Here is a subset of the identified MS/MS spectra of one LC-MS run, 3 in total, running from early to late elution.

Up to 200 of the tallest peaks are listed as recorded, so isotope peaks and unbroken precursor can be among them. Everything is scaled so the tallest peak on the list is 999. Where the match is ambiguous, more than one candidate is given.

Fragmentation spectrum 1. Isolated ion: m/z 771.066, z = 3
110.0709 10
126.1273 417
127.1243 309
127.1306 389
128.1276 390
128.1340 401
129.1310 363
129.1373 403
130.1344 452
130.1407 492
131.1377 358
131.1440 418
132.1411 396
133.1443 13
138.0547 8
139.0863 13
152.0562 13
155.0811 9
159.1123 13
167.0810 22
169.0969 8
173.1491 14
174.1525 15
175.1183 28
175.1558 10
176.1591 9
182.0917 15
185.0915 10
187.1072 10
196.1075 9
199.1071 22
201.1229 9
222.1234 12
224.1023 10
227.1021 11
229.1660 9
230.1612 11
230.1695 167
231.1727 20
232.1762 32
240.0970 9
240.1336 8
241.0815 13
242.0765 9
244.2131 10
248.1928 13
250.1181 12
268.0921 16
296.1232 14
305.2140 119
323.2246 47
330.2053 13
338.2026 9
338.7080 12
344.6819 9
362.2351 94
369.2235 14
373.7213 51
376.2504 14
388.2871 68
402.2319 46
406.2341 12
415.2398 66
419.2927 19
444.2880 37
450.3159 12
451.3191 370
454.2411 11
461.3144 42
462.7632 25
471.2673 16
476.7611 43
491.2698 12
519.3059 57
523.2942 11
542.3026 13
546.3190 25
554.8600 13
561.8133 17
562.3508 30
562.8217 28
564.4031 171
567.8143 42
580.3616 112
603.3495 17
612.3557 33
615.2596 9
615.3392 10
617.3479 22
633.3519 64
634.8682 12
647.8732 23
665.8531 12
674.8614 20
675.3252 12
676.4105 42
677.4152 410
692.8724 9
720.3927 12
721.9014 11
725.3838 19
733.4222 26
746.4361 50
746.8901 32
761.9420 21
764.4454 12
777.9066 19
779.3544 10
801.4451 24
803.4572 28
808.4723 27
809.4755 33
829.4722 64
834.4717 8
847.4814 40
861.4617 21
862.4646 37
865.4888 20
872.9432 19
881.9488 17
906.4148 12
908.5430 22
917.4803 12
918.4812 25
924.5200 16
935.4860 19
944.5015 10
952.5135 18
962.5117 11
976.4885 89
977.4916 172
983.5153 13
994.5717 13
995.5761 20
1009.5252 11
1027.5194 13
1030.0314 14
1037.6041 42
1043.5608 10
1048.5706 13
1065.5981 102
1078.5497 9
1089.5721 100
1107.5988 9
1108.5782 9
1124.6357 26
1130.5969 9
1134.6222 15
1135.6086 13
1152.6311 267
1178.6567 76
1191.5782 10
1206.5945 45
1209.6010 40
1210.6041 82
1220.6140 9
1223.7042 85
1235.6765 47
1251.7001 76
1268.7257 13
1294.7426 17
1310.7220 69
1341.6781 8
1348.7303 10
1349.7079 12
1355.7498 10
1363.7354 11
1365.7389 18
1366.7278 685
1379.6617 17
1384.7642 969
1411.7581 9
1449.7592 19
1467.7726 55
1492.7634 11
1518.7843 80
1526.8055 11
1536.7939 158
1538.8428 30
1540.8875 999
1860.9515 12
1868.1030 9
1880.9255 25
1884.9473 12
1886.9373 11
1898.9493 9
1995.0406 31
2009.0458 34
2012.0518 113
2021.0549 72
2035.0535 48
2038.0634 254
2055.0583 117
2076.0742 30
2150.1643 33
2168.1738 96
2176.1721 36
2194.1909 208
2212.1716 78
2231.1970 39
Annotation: y1 (451.3191) | y2 (580.3616) | y3 (677.4152) | b1 (461.3144) | b5 (865.4888) | b6 (952.5135) | b6^2 (476.7611) | b7 (1065.5981) | b8 (1152.6311) | b9 (1251.7001) | b10 (1366.7278) | b11 (1467.7726) | y2-18 (562.3508) | y3-18^2 (330.2053) | y4-98 (746.4361) | y4-98^2 (373.7213) | y6-98 (962.5117) | y12-98^2 (746.8901) | b6-17 (935.4860) | b7-17 (1048.5706) | b8-18 (1134.6222) | b8-17 (1135.6086) | b8-18^2 (567.8143) | b9-18^2 (617.3479) | b10-17 (1349.7079) | b10-18^2 (674.8614) | b11-18 (1449.7592) | b11-18^2 (725.3838) | b12-98 (1536.7939) | b14-98^2 (881.9488) | a6 (924.5200) | a7 (1037.6041) | a8 (1124.6357) | a9 (1223.7042) | cleaved tag (305.2140) | reporter (126.1273) | reporter (127.1243) | reporter (127.1306) | reporter (128.1276) | reporter (128.1340) | reporter (129.1310) | reporter (129.1373) | reporter (130.1344) | reporter (130.1407) | reporter (131.1377) | reporter (131.1440) | reporter (132.1411) | reporter (133.1443)
Interpretation: (tmtpro)-RPYGSSLSVDTS(ph)PEK(tmtpro)
Estimated probability: 99%
Cleavages seen: 11 of 14
Another precursor seems to contribute: (tmtpro)-GPSSVEDIK(tmtpro), 2+, precursor 770.45. Ions: b3 (546.3190) | y2 (564.4031) | b4 (633.3519) | y4 (808.4723) | b6 (861.4617) | b7 (976.4885) | y6 (994.5717) | b8 (1089.5721) | y8 (1178.6567)

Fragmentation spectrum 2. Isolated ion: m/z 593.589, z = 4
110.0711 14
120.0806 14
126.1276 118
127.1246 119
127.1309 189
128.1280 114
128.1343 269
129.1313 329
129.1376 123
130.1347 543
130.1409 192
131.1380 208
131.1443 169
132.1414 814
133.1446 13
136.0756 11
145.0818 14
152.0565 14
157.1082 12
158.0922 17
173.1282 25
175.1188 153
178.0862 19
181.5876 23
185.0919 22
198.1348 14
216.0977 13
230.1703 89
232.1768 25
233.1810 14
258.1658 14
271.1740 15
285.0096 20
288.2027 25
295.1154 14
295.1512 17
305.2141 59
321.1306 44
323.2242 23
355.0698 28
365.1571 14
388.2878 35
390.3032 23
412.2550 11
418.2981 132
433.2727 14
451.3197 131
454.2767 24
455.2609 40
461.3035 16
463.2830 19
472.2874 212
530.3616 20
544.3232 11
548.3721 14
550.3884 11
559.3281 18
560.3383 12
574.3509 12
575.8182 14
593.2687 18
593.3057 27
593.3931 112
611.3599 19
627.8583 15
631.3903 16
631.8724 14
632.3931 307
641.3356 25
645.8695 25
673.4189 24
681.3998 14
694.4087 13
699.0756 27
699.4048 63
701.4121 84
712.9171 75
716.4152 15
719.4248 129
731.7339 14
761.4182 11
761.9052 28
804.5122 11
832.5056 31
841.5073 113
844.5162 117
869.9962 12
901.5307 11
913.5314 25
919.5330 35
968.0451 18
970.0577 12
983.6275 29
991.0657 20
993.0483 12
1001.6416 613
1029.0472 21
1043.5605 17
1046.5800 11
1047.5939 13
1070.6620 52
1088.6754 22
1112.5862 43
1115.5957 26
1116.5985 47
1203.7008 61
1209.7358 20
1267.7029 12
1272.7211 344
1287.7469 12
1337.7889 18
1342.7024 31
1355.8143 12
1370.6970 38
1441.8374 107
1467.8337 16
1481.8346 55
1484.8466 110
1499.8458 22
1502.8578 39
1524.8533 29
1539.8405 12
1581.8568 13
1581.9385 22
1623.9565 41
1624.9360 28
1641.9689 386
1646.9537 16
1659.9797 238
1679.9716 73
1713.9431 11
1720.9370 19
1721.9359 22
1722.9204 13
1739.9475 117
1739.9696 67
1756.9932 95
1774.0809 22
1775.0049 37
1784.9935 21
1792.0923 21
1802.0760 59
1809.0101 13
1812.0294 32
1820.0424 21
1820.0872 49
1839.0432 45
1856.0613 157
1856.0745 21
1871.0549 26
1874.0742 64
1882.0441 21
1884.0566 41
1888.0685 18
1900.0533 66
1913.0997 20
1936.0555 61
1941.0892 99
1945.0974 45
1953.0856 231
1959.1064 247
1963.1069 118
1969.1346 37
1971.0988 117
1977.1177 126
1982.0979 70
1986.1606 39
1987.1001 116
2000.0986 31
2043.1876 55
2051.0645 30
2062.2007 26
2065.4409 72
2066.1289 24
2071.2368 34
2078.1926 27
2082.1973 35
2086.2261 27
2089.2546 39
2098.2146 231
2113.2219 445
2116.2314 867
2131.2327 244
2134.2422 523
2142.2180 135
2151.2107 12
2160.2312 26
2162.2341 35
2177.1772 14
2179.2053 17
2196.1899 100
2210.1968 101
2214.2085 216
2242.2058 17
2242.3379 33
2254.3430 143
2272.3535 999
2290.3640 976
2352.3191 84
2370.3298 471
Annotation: y1 (175.1188) | y2 (288.2027) | y4 (472.2874) | y6 (1001.6416) | y10 (1539.8405) | y12 (1739.9475) | b1 (418.2981) | b3 (632.3931) | b4 (719.4248) | b5 (832.5056) | b6 (919.5330) | b7 (1047.5939) | b8 (1203.7008) | b9 (1370.6970) | b11 (1900.0533) | y1-18 (157.1082) | y1-17 (158.0922) | y2-17 (271.1740) | y4-18 (454.2767) | y4-17 (455.2609) | y6-18 (983.6275) | y7-98 (1070.6620) | y7-18^2 (575.8182) | y10-18^2 (761.4182) | y10-17^2 (761.9052) | y12-98 (1641.9689) | y13-98 (1756.9932) | y14-98 (1856.0613) | b4-18 (701.4121) | b6-18 (901.5307) | b9-98 (1272.7211) | b11-98 (1802.0760) | b11-18 (1882.0441) | b13-98 (1986.1606) | b13-18 (2066.1289) | b14-18 (2179.2053) | a1 (390.3032) | a5 (804.5122) | a9 (1342.7024) | cleaved tag (305.2141) | reporter (126.1276) | reporter (127.1246) | reporter (127.1309) | reporter (128.1280) | reporter (128.1343) | reporter (129.1313) | reporter (129.1376) | reporter (130.1347) | reporter (130.1409) | reporter (131.1380) | reporter (131.1443) | reporter (132.1414) | reporter (133.1446)
Interpretation: (tmtpro)-LVDSLSQRS(ph)PK(tmtpro)PSLR
Estimated probability: 99%
Cleavages seen: 11 of 14

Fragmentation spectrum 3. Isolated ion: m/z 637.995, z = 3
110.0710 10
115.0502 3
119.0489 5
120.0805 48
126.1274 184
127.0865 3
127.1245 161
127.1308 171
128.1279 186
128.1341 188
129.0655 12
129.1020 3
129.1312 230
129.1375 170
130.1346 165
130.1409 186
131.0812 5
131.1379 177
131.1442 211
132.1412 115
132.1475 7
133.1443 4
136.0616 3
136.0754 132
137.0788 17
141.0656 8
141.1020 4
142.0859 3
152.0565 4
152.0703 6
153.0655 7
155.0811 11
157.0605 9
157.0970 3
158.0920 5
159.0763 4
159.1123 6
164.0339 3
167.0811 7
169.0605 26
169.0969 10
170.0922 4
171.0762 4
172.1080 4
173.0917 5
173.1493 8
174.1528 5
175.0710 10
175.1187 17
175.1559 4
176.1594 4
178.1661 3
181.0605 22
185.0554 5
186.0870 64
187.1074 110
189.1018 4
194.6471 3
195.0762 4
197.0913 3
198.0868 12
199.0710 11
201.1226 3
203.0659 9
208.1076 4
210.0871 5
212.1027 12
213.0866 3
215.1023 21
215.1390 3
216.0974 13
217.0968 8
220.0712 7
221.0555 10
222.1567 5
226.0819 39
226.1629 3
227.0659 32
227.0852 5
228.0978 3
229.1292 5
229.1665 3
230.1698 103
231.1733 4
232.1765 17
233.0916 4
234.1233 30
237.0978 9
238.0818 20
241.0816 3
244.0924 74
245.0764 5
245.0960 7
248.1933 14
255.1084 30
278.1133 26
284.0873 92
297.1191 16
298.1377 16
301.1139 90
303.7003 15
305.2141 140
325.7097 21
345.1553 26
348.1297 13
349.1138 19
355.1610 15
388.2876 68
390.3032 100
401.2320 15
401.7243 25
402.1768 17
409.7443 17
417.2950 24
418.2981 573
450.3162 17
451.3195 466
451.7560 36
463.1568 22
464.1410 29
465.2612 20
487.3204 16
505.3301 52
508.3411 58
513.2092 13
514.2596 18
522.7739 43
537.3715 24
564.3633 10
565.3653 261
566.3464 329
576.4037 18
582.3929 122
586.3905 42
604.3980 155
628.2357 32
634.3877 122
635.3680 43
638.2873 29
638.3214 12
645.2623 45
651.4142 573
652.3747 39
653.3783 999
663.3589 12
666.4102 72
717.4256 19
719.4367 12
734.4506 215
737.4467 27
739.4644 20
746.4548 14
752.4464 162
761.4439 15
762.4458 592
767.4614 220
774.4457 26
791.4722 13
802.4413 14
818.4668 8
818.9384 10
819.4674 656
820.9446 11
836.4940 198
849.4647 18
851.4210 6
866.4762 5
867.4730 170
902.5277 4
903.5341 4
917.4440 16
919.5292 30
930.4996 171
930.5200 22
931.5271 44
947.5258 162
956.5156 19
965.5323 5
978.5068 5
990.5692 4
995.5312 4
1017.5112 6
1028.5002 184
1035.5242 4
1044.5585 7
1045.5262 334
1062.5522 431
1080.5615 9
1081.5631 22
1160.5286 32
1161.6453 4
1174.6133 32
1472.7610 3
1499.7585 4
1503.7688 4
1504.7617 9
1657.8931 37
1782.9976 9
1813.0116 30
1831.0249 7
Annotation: y1 (451.3195) | y1^2 (226.1629) | y2 (566.3464) | y3 (653.3783) | y4 (752.4464) | y5 (867.4730) | y6 (995.5312) | b1 (418.2981) | b2 (565.3653) | b5 (917.4440) | b7 (1160.5286) | y3-18 (635.3680) | y5-18 (849.4647) | y6-17 (978.5068) | y7-17 (1035.5242) | b3-98 (634.3877) | b4-98 (762.4458) | b5-98 (819.4674) | b6-98 (947.5258) | b7-98 (1062.5522) | a1 (390.3032) | a2 (537.3715) | int QG-28 (158.0920) | int VS-28 (159.1123) | int VS-18 (169.0969) | int SD-28 (175.0710) | int SD-18 (185.0554) | int QG (186.0870) | int VS (187.1074) | int SD (203.0659) | int DV (215.1023) | int QD-28 (216.0974) | int QD (244.0924) | int GQD (301.1139) | immonium F (120.0805) | cleaved tag (305.2141) | reporter (126.1274) | reporter (127.1245) | reporter (127.1308) | reporter (128.1279) | reporter (128.1341) | reporter (129.1312) | reporter (129.1375) | reporter (130.1346) | reporter (130.1409) | reporter (131.1379) | reporter (131.1442) | reporter (132.1412) | reporter (132.1475) | reporter (133.1443) | int QD 13C (245.0960)
Interpretation: (tmtpro)-LFS(ph)QGQDVSDK(tmtpro)
Estimated probability: 99%
Cleavages seen: 8 of 10
Another precursor seems to contribute: (tmtpro)-ISVYYNEATGGK(tmtpro), 3+, precursor 637.36. Ions: b2 (505.3301) | y2 (508.3411) | b3 (604.3980) | y4 (666.4102) | y5 (737.4467) | b4 (767.4614) | b5 (930.5200)

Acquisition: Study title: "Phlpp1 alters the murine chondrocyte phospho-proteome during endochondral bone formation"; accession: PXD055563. The sample is from Mus musculus. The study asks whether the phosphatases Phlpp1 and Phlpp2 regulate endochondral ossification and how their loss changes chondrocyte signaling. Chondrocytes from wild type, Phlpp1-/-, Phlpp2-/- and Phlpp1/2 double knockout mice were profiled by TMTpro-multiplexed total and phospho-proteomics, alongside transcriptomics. Sample details: material: chondrocytes; extract: phosphopeptide enriched (Fe-NTA); fraction: 11. The enzyme used for digestion was trypsin. Instrument | Orbitrap Fusion Lumos.